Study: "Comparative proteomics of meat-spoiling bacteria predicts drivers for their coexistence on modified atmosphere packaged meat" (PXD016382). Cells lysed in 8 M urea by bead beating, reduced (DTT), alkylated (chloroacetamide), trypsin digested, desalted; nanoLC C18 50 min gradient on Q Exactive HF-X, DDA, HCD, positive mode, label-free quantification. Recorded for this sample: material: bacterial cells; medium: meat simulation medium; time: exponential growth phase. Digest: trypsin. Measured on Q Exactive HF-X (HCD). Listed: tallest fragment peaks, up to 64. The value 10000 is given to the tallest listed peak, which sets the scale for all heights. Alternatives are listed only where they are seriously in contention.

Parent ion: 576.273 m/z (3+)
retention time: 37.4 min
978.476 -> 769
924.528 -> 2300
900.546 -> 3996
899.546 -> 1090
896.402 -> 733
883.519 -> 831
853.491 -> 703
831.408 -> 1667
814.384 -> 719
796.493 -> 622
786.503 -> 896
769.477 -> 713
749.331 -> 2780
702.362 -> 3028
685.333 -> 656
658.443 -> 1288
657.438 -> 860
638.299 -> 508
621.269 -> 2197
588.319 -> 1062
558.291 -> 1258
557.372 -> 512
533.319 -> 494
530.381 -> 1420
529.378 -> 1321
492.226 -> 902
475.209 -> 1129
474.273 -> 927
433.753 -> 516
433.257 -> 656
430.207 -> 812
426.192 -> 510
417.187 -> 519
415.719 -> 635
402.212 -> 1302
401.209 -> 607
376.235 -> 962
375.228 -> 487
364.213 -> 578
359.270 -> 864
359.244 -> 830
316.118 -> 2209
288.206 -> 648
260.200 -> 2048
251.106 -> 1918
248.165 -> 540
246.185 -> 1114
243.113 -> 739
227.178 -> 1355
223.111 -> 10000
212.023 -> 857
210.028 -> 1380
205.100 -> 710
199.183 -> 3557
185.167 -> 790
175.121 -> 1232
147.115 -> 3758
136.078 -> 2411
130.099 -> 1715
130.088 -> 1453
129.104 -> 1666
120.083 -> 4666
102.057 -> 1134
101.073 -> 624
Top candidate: GRDYEQFENNDALR
Reliability: 99%
Mods: none
Formula: C72H107N23O27
Calculated monoisotopic mass: 1725.7707 Da
Explained intensity: 30%
Backbone bonds with an ion: 10 of 13
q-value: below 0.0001
From protein: Deoxyadenosine kinase / Deoxyguanosine kinase (C122C_0436, A0A9Q3T044)
Observed mass: 1725.797 Da
Order not shown by the fragments: G1-Y4
Annotation: imm F (120.083), y6 (702.362), b6 (749.331), imm Y (136.078), b5 (621.269), y7 (831.408), y1 (175.121), imm E (102.057), y5 (588.319), y4 (474.273), b4 (492.226), y3 (359.244), y8 (978.476), b7 (896.402), y7-NH3 (814.384), y6-NH3 (685.333), y2 (288.206), imm Q (101.073)
Probable co-eluting peptide: SYNQQGILVK, charge 2, m/z 575.33; its peaks: y1 (147.115), y2 (246.185), b2 (251.106), y3 (359.270), y5 (529.378), y6 (657.438), y8 (899.546)